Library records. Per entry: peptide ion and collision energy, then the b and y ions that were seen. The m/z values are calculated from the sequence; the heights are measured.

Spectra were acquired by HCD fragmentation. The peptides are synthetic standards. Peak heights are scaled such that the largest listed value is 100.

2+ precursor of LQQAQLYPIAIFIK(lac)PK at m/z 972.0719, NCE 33
{147.113, 10%} (y1) / {242.150, 65%} (b2) / {244.166, 41%} (y2) / {370.208, 45%} (b3) / {441.246, 32%} (b4) / {444.282, 45%} (y3) / {557.366, 19%} (y4) / {569.304, 9%} (b5) /
{682.388, 10%} (b6) / {704.434, 28%} (y5) / {817.518, 7%} (y6) / {888.555, 10%} (y7) / {1098.692, 100%} (y9) / {1261.755, 49%} (y10) / {1374.839, 16%} (y11) / {1502.898, 7%} (y12) /
{1573.935, 14%} (y13)

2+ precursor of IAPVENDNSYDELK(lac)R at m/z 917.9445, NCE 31
{175.119, 67%} (y1) / {185.128, 16%} (b2) / {282.181, 12%} (b3) / {375.235, 22%} (y2) / {381.250, 4%} (b4) / {488.319, 12%} (y3) / {491.746, 2%} (y7++) / {510.292, 3%} (b5) /
{617.362, 34%} (y4) / {663.302, 1%} (y10++) / {727.823, 5%} (y11++) / {732.389, 15%} (y5) / {739.362, 3%} (b7) / {777.358, 28%} (y12++) / {825.884, 100%} (y13++) / {861.402, 21%} (y14++) /
{895.452, 24%} (y6) / {982.484, 26%} (y7) / {1096.527, 22%} (y8) / {1211.554, 25%} (y9) / {1218.527, 3%} (b11) / {1325.597, 28%} (y10) / {1454.639, 39%} (y11) / {1553.708, 12%} (y12) /
{1650.761, 13%} (y13)

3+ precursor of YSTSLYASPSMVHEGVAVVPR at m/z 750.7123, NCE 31
{175.119, 45%} (y1) / {186.124, 15%} (y3++) / {251.103, 16%} (b2) / {272.172, 31%} (y2) / {371.240, 11%} (y3) / {470.309, 15%} (y4) / {482.272, 5%} (y9++) / {541.346, 7%} (y5) /
{552.266, 18%} (b5) / {597.327, 1%} (y11++) / {640.414, 8%} (y6) / {640.843, 10%} (y12++) / {689.369, 100%} (y13++) / {697.436, 19%} (y7) / {715.330, 6%} (b6) / {732.885, 99%} (y14++) /
{768.404, 42%} (y15++) / {777.351, 21%} (b14++) / {826.478, 38%} (y8) / {849.935, 68%} (y16++) / {906.477, 11%} (y17++) / {949.993, 3%} (y18++) / {963.537, 45%} (y9) / {1038.509, 2%} (b20++) /
{1062.605, 5%} (y10) / {1377.731, 9%} (y13) / {1464.763, 14%} (y14) / {1535.800, 4%} (y15) / {1698.863, 2%} (y16)